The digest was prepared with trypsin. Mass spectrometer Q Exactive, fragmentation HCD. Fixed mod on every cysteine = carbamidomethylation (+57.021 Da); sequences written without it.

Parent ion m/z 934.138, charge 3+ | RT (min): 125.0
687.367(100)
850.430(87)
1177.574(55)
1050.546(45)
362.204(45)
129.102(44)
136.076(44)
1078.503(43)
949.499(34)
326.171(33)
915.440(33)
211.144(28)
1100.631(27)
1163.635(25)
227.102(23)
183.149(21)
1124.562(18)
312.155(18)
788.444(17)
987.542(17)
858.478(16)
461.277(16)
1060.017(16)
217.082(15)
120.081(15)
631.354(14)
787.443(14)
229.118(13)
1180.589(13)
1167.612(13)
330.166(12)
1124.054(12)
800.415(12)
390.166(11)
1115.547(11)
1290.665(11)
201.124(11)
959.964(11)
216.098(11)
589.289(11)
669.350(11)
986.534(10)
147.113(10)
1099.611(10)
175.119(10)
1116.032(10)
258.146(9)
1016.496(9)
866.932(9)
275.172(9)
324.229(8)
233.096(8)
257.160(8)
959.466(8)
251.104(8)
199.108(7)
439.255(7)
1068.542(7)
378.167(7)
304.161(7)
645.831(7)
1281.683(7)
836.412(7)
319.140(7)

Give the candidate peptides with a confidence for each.
KIDDTNIDYVIDTMLTVYPEVSQK [99%]

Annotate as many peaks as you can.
[(147.113, "y1"), (275.172, "y2"), (362.204, "y3"), (461.277, "y4"), (687.367, "y6"), (850.430, "y7"), (949.499, "y8"), (1050.546, "y9"), (1163.635, "y10"), (800.415, "b7"), (915.440, "b8"), (1078.503, "b9"), (1177.574, "b10"), (589.289, "b10²⁺"), (1290.665, "b11"), (645.831, "b11²⁺"), (129.102, "y1-H2O"), (257.160, "y2-H2O"), (258.146, "y2-NH3"), (669.350, "y6-H2O"), (866.932, "b15-H2O²⁺"), (199.108, "int PE-CO"), (201.124, "int TV"), (216.098, "int TN"), (217.082, "int DT"), (227.102, "int PE"), (229.118, "int ID"), (233.096, "int TM"), (312.155, "int IDT-H2O"), (326.171, "int PEV"), (330.166, "int IDT"), (378.167, "int DYV"), (390.166, "int YPE"), (136.076, "immonium Y")]

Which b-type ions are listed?
b7, b8, b9, b10 and b11.

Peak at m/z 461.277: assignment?
The signal at m/z 461.277 corresponds to y4, namely the last 4 residues (VSQK), charge 1+.

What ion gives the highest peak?
m/z 687.367, ion y6, the last 6 residues (PEVSQK), charge 1+.

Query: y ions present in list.
y1, y2, y3, y4, y6, y7, y8, y9 and y10.